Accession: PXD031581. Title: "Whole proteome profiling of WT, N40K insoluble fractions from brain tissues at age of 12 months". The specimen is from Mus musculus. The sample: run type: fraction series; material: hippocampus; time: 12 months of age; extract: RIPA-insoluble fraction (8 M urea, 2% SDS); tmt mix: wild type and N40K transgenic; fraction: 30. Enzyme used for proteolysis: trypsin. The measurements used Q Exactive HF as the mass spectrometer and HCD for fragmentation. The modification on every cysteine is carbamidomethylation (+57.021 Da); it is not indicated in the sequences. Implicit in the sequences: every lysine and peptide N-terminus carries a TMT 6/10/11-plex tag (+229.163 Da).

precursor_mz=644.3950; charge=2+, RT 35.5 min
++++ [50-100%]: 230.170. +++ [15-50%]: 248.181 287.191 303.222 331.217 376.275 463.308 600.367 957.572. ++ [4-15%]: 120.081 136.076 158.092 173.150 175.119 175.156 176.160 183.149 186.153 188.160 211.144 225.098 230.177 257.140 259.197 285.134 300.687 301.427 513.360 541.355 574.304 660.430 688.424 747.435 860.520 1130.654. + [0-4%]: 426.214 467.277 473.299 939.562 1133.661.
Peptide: TPLFHSK
Probability correct: 0.99
Formula: C55[13C]8H100N12[15N]2O14
Precursor error: +0.2 ppm
Backbone bonds with an ion: 6 of 6
Fragment matches: 120.081 [imm F] | 183.149 [internal-PL-CO] | 211.144 [internal-PL] | 225.098 [internal-HS] | 230.170 [tag ion] | 257.140 [internal-FH-CO] | 285.134 [internal-FH] | 303.222 [a1] | 331.217 [b1] | 376.275 [y1] | 463.308 [y2] | 513.360 [a3] | 541.355 [b3] | 600.367 [y3] | 660.430 [a4] | 688.424 [b4] | 747.435 [y4] | 860.520 [y5] | 939.562 [y6-H2O] | 957.572 [y6]